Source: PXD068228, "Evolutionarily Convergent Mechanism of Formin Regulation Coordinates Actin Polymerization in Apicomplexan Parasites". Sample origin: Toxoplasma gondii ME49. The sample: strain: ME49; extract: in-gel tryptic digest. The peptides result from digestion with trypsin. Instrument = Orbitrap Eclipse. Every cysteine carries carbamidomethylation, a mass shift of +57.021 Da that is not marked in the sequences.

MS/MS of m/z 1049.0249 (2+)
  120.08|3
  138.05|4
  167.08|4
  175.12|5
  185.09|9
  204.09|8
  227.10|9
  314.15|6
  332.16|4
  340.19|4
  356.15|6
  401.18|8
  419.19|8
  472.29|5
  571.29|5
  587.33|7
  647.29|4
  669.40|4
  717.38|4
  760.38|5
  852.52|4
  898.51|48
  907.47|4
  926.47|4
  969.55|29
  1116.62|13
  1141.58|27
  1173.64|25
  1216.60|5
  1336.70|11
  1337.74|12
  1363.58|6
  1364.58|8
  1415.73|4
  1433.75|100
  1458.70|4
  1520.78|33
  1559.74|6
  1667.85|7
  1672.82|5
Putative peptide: SSAPSFSPYGFAPTINLNAR, 99%
Chemical formula: C95H141N25O29 | Intensity explained: 69% | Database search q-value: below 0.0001 | Protein: Replication factor C subunit 1 (TGME49_235170, S8GEA3) | Measured neutral mass: 2096.035 Da
Ions assigned:
  120.08|3 (imm. F)
  138.05|4 (none)
  167.08|4 (int PS-H2O)
  175.12|5 (y1)
  185.09|9 (int PS)
  204.09|8 (none)
  227.10|9 (none)
  314.15|6 (int PSF-H2O)
  332.16|4 (int PSF)
  340.19|4 (none)
  356.15|6 (none)
  401.18|8 (none)
  419.19|8 (int PSFS)
  472.29|5 (none)
  571.29|5 (none)
  587.33|7 (y5)
  647.29|4 (none)
  669.40|4 (none)
  717.38|4 (y13(2+))
  760.38|5 (none)
  852.52|4 (none)
  898.51|48 (y8)
  907.47|4 (none)
  926.47|4 (y17(2+))
  969.55|29 (y9)
  1116.62|13 (y10)
  1141.58|27 (none)
  1173.64|25 (y11)
  1216.60|5 (none)
  1336.70|11 (y12)
  1337.74|12 (none)
  1363.58|6 (none)
  1364.58|8 (none)
  1415.73|4 (y13-H2O)
  1433.75|100 (y13)
  1458.70|4 (none)
  1520.78|33 (y14)
  1559.74|6 (none)
  1667.85|7 (y15)
  1672.82|5 (none)
Likely co-fragmented peptide: ANSPELTPEEYQLLTTTDPHFLQSAEGR (3+, m/z 1048.84): 907.47 (y8); 1141.58 (y10); 1458.70 (y13); 1559.74 (y14); 1672.82 (y15)